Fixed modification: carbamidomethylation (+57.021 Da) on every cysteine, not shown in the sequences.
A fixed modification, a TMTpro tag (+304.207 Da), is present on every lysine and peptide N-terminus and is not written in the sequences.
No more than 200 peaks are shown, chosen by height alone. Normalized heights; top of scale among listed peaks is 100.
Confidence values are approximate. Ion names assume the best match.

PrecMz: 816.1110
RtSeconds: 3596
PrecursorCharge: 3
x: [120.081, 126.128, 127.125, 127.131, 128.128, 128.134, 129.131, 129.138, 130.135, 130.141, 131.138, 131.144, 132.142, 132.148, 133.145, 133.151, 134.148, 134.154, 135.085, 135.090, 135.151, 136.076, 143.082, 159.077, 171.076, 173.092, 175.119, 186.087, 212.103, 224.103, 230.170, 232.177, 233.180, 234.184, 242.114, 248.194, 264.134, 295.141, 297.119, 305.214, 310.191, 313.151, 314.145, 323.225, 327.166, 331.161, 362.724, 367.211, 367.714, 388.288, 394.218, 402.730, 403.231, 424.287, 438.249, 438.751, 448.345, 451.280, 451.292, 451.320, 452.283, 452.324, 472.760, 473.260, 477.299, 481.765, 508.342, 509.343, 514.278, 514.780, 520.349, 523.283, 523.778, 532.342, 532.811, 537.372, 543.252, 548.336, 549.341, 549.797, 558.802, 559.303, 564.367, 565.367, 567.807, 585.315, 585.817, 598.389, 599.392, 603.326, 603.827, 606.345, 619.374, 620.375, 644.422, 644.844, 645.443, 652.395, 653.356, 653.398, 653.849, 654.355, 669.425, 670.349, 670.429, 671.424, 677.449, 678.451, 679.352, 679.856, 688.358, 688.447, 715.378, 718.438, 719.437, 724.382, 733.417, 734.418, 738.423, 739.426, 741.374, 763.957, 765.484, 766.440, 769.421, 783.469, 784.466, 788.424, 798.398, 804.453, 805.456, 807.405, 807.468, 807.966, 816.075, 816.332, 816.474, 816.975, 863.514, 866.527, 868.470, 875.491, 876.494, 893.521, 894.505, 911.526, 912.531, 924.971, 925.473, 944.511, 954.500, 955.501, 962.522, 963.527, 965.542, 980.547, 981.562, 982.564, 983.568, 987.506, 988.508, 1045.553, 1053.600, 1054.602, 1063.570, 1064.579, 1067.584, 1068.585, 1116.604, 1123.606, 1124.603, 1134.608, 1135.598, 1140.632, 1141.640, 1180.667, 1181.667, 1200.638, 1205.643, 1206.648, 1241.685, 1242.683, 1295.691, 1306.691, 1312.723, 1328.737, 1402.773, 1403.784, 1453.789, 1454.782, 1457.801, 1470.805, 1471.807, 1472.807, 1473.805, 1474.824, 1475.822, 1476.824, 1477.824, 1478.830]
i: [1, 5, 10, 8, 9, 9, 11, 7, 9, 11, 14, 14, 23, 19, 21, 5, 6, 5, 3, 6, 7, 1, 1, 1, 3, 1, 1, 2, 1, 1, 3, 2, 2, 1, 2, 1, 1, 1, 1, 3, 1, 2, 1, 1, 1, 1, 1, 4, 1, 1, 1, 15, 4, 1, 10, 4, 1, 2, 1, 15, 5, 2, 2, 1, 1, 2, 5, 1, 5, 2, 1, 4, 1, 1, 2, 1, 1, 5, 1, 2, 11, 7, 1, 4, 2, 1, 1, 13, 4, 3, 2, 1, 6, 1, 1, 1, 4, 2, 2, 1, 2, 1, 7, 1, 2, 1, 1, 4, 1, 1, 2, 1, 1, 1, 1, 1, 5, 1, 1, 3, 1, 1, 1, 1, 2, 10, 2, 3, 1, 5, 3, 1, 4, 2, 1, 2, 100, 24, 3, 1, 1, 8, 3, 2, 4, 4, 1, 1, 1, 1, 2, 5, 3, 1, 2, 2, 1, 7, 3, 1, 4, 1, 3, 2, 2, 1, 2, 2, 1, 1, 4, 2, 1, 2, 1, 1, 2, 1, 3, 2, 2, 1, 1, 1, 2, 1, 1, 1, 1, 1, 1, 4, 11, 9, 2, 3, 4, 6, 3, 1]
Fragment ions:
ion	m/z
imm F	120.081
reporter	126.128
reporter	127.125
reporter	127.131
reporter	128.128
reporter	128.134
reporter	129.131
reporter	129.138
reporter	130.135
reporter	130.141
reporter	131.138
reporter	131.144
reporter	132.142
reporter	132.148
reporter	133.145
reporter	133.151
reporter	134.148
reporter	134.154
reporter	135.151
whole tag	305.214
internal-AQN	314.145
internal-AAST	331.161
y1	451.320
y1 isotope	452.324
b2	477.299
b3	548.336
b3 isotope	549.341
y2	598.389
y2 isotope	599.392
b4	619.374
b4 isotope	620.375
y3-NH3	652.395
y3-NH3 isotope	653.398
y3	669.425
y3 isotope	670.429
b5	733.417
b5 isotope	734.418
y4-NH3	766.440
y4	783.469
y4 isotope	784.466
b6	804.453
b6 isotope	805.456
b7	875.491
b7 isotope	876.494
y5-NH3	894.505
y5	911.526
y5 isotope	912.531
b8-H2O	944.511
b8	962.522
b8 isotope	963.527
y6-NH3	965.542
y6	982.564
y6 isotope	983.568
b9-H2O	1045.553
y7	1053.600
y7 isotope	1054.602
b9	1063.570
b9 isotope	1064.579
b10-H2O	1116.604
y8-NH3	1123.606
b10	1134.608
y8	1140.632
y8 isotope	1141.640
b11	1205.643
b11 isotope	1206.648
y9	1241.685
y9 isotope	1242.683
y10-NH3	1295.691
b12	1306.691
y10	1312.723
Proposed sequence: TAAANAASTAATSAAQNAFK (prob. 99%)
Modifications: only the fixed ones; Theoretical neutral mass: 2445.3109 Da; Backbone bonds with an ion: 18 of 19; Species: Mus musculus; Cleavage: one end was not made by the enzyme

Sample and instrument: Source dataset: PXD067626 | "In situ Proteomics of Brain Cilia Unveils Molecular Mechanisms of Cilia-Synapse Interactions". Species of origin: Mus musculus. The sample: extract: streptavidin-enriched biotinylated proteins; fraction: fraction 9. Protein cleavage by trypsin. How were the ions fragmented? By HCD.